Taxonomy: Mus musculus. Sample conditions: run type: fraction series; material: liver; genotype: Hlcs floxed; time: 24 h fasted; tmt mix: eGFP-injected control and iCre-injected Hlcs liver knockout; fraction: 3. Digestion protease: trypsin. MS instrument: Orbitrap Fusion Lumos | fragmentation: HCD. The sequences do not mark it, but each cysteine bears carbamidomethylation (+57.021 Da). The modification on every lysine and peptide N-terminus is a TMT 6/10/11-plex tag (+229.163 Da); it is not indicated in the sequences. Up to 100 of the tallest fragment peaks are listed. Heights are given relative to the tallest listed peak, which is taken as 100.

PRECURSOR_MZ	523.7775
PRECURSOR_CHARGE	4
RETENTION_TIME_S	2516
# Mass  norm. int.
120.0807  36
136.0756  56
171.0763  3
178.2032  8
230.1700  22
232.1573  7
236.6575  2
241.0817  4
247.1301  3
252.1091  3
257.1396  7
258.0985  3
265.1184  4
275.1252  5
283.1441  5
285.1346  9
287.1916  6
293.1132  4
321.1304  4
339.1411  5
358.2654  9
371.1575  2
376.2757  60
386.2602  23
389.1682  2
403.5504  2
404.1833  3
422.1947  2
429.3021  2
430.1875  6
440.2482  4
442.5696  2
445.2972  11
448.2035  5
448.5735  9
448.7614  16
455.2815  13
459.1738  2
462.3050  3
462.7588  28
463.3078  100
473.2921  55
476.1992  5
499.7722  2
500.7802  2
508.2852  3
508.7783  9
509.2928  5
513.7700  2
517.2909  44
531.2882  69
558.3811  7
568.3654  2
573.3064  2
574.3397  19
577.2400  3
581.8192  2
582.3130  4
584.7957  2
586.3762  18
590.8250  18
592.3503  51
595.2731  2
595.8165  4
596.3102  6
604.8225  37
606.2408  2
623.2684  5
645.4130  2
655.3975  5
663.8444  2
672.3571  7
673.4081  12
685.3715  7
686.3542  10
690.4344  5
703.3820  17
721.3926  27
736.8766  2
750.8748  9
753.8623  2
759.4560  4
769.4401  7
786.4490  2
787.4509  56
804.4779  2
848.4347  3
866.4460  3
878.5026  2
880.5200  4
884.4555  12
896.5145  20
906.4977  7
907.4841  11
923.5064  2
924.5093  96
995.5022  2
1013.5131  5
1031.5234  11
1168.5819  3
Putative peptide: GVSLSNHHFYEESK, probability 99%
PTMs: only the fixed ones | Molecular formula: C88[13C]8H144N22[15N]2O28 | Calculated mass: 2091.0791 Da | Precursor error: +0.9 ppm | Share of listed intensity explained: 82% | Bond coverage: 13 of 13 | Neutral mass: 2091.081 Da | Order not shown by the fragments: none
Fragment ions: y1 +K 376.28, y2 +S 463.31, y2++ 232.16, y3 +E 592.35, y4 +E 721.39, y5 +Y 884.46, y6 +F 1031.52, y7 +H 1168.58, y7++ 584.80, y10++ +SNH 753.86, b1 +G 287.19, b2 +V 386.26, b3 +S 473.29, b4 +L 586.38, b5 +S 673.41, b6 +N 787.45, b7 +H 924.51, b7++ 462.76, b8++ +H 531.29, b9++ +F 604.82, b9+++ 403.55, b10++ +Y 686.35, b11++ +E 750.87, y3-H2O 574.34, y4-H2O 703.38, y5-H2O 866.45, y6-H2O 1013.51, b3-H2O 455.28, b4-H2O 568.37, b5-H2O 655.40, b6-H2O 769.44, b7-H2O 906.50, b7-NH3 907.48, b9-H2O++ 595.82, b9-NH3++ 596.31, a2 358.27, a3 445.30, a4 558.38, a5 645.41, a6 759.46, a7 896.51, internal HH-CO 247.13, internal NH 252.11, internal HF-CO 257.14, internal YE-CO 265.12, internal HH 275.13, internal HF 285.13, internal YE 293.11, internal SNH-H2O 321.13, internal SNH 339.14, internal NHH 389.17, internal HHF 422.19, internal SNHH 476.20, internal HFYE 577.24, immonium F 120.08, immonium Y 136.08, tag ion 230.17